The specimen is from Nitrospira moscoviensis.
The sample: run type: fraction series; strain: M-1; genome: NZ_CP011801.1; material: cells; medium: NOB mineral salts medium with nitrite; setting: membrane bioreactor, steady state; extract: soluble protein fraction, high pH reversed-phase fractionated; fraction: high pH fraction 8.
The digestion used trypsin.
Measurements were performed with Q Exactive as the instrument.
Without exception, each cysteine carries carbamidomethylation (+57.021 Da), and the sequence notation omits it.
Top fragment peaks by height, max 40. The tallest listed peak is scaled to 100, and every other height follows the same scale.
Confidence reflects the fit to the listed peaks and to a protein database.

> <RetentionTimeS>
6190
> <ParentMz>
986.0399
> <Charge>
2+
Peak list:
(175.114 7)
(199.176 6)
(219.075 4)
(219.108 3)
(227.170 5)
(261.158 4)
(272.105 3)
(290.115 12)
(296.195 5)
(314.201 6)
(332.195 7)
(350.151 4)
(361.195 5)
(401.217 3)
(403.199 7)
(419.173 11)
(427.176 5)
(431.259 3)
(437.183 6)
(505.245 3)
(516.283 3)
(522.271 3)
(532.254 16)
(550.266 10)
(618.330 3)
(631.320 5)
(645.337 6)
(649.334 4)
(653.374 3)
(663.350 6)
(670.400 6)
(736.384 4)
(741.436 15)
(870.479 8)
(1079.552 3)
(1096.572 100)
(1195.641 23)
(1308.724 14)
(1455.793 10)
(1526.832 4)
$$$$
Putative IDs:
1. LISMAFLVPEEAPLVWR (99%)
PTMs: none | Elemental formula: C94H147N21O23S | Monoisotopic mass: 1970.0699 Da | Precursor error: -2.4 ppm | Explained intensity: 71% | Protein match: Iron-sulfur cluster carrier protein (mrp, A0A0K2GD16) | Species: Nitrospira moscoviensis | Order taken from the database: L1-M4, P9-E10, P13-V15, W16-R17
Marked peaks:
* 261.158 = internal FL
* 272.105 = internal SMA-H2O
* 290.115 = internal SMA
* 296.195 = b(3)-H2O
* 332.195 = internal AFL
* 350.151 = internal MAF
* 361.195 = y(2)
* 403.199 = internal ISMA
* 437.183 = internal SMAF
* 516.283 = b(5)
* 645.337 = b(6)-H2O
* 653.374 = y(5)-NH3
* 663.350 = b(6)
* 670.400 = y(5)
* 741.436 = y(6)
* 870.479 = y(7)
* 1079.552 = y(9)-NH3
* 1096.572 = y(9)
* 1195.641 = y(10)
* 1308.724 = y(11)
* 1455.793 = y(12)
* 1526.832 = y(13)